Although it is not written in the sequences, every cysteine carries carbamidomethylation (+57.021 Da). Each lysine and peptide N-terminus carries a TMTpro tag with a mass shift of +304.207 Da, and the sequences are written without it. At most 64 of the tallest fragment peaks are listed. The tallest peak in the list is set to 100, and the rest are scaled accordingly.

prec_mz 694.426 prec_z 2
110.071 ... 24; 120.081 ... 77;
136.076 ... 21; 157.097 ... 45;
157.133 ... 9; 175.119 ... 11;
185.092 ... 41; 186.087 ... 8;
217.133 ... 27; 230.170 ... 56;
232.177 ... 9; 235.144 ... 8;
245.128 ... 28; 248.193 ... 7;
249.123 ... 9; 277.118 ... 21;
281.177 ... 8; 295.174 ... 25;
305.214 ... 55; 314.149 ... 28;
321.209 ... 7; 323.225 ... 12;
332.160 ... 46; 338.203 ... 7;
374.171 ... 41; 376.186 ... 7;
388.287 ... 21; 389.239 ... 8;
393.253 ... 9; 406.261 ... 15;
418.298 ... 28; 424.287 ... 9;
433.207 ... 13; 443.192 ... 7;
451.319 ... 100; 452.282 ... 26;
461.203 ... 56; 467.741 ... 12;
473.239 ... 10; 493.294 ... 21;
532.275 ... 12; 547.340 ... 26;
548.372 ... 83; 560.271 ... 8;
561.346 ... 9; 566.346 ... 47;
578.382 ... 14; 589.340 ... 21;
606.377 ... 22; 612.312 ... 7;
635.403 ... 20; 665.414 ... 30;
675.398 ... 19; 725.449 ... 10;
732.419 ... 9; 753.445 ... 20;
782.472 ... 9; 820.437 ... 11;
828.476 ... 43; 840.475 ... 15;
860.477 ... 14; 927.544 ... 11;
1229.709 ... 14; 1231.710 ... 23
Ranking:
- TSLFSPK [99%]
Modifications: only the fixed ones | Matched intensity: 37% | From protein: Nucleoporin NDC1 (Ndc1, Q8VCB1) | Residues: 430-436 | Protein's organism: Mus musculus | Measured neutral mass: 1386.837 Da
Fragment ions:
110.071 ... 24 ?; 120.081 ... 77 Imm-F;
136.076 ... 21 ?; 157.097 ... 45 ?;
157.133 ... 9 ?; 175.119 ... 11 ?;
185.092 ... 41 ?; 186.087 ... 8 ?;
217.133 ... 27 ?; 230.170 ... 56 ?;
232.177 ... 9 ?; 235.144 ... 8 ?;
245.128 ... 28 ?; 248.193 ... 7 ?;
249.123 ... 9 ?; 277.118 ... 21 ?;
281.177 ... 8 ?; 295.174 ... 25 ?;
305.214 ... 55 tag ion; 314.149 ... 28 FSP-H2O internal;
321.209 ... 7 ?; 323.225 ... 12 ?;
332.160 ... 46 FSP internal; 338.203 ... 7 ?;
374.171 ... 41 ?; 376.186 ... 7 ?;
388.287 ... 21 ?; 389.239 ... 8 ?;
393.253 ... 9 ?; 406.261 ... 15 b1+;
418.298 ... 28 ?; 424.287 ... 9 ?;
433.207 ... 13 ?; 443.192 ... 7 ?;
451.319 ... 100 y1+; 452.282 ... 26 ?;
461.203 ... 56 ?; 467.741 ... 12 ?;
473.239 ... 10 ?; 493.294 ... 21 b2+;
532.275 ... 12 ?; 547.340 ... 26 ?;
548.372 ... 83 y2+; 560.271 ... 8 ?;
561.346 ... 9 ?; 566.346 ... 47 ?;
578.382 ... 14 a3+; 589.340 ... 21 ?;
606.377 ... 22 b3+; 612.312 ... 7 ?;
635.403 ... 20 y3+; 665.414 ... 30 ?;
675.398 ... 19 ?; 725.449 ... 10 a4+;
732.419 ... 9 ?; 753.445 ... 20 b4+;
782.472 ... 9 y4+; 820.437 ... 11 ?;
828.476 ... 43 ?; 840.475 ... 15 b5+;
860.477 ... 14 ?; 927.544 ... 11 ?;
1229.709 ... 14 ?; 1231.710 ... 23 ?

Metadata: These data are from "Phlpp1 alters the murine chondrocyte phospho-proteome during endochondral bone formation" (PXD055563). Species: Mus musculus. Sample details: material: chondrocytes; extract: total protein (unenriched); fraction: 09. The proteins underwent trypsin digestion. Data acquired on Orbitrap Fusion Lumos.